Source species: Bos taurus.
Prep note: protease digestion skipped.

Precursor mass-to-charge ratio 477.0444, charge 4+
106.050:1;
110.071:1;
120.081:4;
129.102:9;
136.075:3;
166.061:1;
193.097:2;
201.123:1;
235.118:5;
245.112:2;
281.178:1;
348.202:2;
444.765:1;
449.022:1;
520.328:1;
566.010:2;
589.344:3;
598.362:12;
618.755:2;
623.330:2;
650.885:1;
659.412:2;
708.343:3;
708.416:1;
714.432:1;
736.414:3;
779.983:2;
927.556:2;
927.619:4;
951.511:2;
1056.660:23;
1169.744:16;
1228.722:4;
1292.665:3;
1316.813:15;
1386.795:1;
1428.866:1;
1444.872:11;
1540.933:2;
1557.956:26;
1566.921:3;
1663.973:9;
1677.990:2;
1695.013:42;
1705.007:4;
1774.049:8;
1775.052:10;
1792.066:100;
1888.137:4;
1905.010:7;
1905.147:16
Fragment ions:
m/z 927.62: y7
m/z 1056.66: y8
m/z 1169.74: y9
m/z 1316.81: y10
m/z 1444.87: y11
m/z 1557.96: y12
m/z 1695.01: y13
m/z 1792.07: y14
m/z 348.20: b3
m/z 589.34: b5
m/z 736.41: b6
m/z 129.10: y1-H2O
m/z 714.43: y11-NH3²⁺
m/z 1540.93: y12-NH3
m/z 1677.99: y13-NH3
m/z 1774.05: y14-H2O
m/z 1775.05: y14-NH3
m/z 708.42: a6
m/z 1905.15: precursor
m/z 235.12: int PH
m/z 623.33: int PHLQF
m/z 110.07: imm H
m/z 120.08: imm F
Candidate sequences:
#1 LPHLQFLELKRNRIK 0.99
Monoisotopic mass: 1904.1472 Da | Mass error: +0.7 ppm | Explained intensity: 80% | Bonds covered: 8 of 14 | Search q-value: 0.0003 | Source protein: Leucine-rich repeats and immunoglobulin-like domains protein 2 (LRIG2, E1BIT3) | Residues: 226-240 | Protein's organism: Bos taurus